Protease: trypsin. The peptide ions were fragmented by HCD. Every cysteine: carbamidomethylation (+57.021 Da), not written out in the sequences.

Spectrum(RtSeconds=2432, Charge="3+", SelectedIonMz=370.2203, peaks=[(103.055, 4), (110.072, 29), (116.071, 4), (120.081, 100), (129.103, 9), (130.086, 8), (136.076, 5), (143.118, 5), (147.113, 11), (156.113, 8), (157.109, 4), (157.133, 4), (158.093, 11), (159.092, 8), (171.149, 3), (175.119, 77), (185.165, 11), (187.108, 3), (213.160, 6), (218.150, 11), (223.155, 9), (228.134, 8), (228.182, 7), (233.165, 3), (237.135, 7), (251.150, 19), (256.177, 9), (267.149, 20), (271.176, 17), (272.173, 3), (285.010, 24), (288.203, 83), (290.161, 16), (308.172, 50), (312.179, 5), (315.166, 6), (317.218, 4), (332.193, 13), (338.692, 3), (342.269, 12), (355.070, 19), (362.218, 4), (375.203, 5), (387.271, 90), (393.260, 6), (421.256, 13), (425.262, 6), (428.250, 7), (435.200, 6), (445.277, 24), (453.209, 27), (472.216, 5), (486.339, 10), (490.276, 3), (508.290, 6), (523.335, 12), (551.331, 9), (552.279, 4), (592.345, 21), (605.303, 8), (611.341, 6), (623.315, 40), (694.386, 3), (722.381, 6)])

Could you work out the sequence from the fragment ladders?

Neutral precursor mass: 1107.639 Da, from m/z 370.2203 at charge 3+.

Reading the y ions from the C-terminus, with water plus a proton (19.018) as the start:
y1 175.119: +156.101 = R
y2 288.203: +113.084 = L/I
y3 387.271: +99.068 = V
y4 486.339: +99.068 = V
From: last y ion; to: whole peptide (MH+); difference: 622.31 = a gap (residues unknown)

b ions, from the N-terminus, starting at a proton (1.007):
b 308.172: +307.165 = a gap (residues unknown)
b 421.256: +113.084 = L/I
b 508.290: +87.034 = S
b 623.315: +115.025 = D
b 722.381: +99.066 = V
Spacing between the final b ion and MH+ minus water: 368.25 = a gap (residues unknown)

These singly charged ions give only part of the sequence: [307.165 Da]LSDVVLR. L is written for L/I.

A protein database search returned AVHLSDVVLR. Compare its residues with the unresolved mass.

AVH accounts for the 307.165 gap (calc. 307.164).
Its calculated mass is 1107.640 Da, and the precursor gives 1107.639.

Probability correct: 0.99
Matched peaks: y3 = 387.271, y2 = 288.203, y1 = 175.119, b3 = 308.172, b6 = 623.315, imm. H = 110.072, HLSD internal = 453.209, HL internal = 251.150, y2-NH3 = 271.176, b3-H2O = 290.161, b4 = 421.256, VL-CO internal = 185.165, y1-NH3 = 158.093, y4 = 486.339, HL-CO internal = 223.155, b6-H2O = 605.303, VH internal = 237.135, b5 = 508.290, b7 = 722.381, VL internal = 213.160, a4 = 393.260, a2 = 143.118, y1-H2O = 157.109, b5-H2O = 490.276, a7 = 694.386